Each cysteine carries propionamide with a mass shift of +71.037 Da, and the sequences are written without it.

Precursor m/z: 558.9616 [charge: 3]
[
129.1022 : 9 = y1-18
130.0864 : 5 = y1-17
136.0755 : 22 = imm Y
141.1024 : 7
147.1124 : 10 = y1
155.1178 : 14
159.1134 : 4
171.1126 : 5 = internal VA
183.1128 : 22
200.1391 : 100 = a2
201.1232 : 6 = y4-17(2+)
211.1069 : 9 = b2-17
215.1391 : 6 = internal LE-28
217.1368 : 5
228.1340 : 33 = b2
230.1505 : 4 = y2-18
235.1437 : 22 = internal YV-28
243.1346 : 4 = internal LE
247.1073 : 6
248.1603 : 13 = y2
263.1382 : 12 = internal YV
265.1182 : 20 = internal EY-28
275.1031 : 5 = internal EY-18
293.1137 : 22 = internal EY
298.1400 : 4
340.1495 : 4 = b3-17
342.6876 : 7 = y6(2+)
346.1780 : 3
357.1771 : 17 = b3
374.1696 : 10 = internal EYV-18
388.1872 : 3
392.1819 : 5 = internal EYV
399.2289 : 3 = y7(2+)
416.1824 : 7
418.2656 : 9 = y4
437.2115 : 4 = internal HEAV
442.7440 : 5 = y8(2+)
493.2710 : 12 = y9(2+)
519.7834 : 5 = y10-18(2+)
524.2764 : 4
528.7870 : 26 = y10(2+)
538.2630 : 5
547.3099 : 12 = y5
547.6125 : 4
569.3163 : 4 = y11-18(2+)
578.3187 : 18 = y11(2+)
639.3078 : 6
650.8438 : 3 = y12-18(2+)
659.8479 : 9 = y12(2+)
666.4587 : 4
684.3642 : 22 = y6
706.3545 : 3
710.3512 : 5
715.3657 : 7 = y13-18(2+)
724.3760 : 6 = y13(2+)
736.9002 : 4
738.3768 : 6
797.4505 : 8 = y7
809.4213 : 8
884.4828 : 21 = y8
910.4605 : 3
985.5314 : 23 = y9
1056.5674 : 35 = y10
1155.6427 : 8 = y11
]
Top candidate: NLEYVATSIHEAVTK
Confidence: secure
PTMs: none | Precursor error: +0.3 ppm | Bonds covered: 12 of 14 | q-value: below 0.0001 | Taxon: Bos taurus | Stretches of unproven order: N1-L2, A12-V13

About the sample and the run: Organism of origin: Bos taurus. Sample details: strain: German Holstein; material: kidney cortex and medulla; medium: total mixed ration, 15% crude protein. The protease used was trypsin. For these measurements the instrument was Q Exactive HF.